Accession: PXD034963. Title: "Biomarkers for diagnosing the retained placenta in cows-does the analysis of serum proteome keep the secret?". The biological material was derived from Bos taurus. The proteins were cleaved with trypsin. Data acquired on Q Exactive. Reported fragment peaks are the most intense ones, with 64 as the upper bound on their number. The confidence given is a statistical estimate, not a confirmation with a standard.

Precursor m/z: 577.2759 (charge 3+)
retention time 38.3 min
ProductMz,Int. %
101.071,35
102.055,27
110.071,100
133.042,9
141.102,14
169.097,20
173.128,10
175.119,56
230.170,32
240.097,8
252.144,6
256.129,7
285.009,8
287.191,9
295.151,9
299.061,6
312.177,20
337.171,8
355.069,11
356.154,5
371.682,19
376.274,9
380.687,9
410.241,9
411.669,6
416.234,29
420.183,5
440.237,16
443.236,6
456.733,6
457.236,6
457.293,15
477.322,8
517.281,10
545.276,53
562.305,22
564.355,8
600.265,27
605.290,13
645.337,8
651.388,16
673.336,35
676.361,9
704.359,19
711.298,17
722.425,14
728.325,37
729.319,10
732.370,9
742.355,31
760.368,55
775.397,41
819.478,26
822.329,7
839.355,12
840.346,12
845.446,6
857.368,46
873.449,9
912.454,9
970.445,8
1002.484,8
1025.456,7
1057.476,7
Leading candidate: (+229.16)-GEEQSLEQC(+57.02)QHR, very strong
PTMs: a TMT 6/10/11-plex tag on the N-terminus and carbamidomethylation on C9; Chemical formula: C66[13C]4H113N22[15N]O26S; Precursor mass error: +0.4 ppm; Matched intensity: 65%; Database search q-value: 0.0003; From protein: CD5 molecule like (CD5L, A6QNW7); Protein's organism: Bos taurus; Order not fixed by the main ion series: none
Labelled peaks: 175.119 is y1, 312.177 is y2, 440.237 is y3, 600.265 is y4, 728.325 is y5, 857.368 is y6, 970.445 is y7, 1057.476 is y8, 287.191 is b1, 416.234 is b2, 545.276 is b3, 673.336 is b4, 760.368 is b5, 873.449 is b6, 1002.484 is b7, 295.151 is y2-NH3, 711.298 is y5-NH3, 356.154 is y5-NH3++, 839.355 is y6-H2O, 840.346 is y6-NH3, 420.183 is y6-H2O++, 742.355 is b5-H2O, 517.281 is a3, 645.337 is a4, 732.370 is a5, 101.071 is imm(Q), 102.055 is imm(E), 110.071 is imm(H), 133.042 is imm(C(cam)), 230.170 is whole tag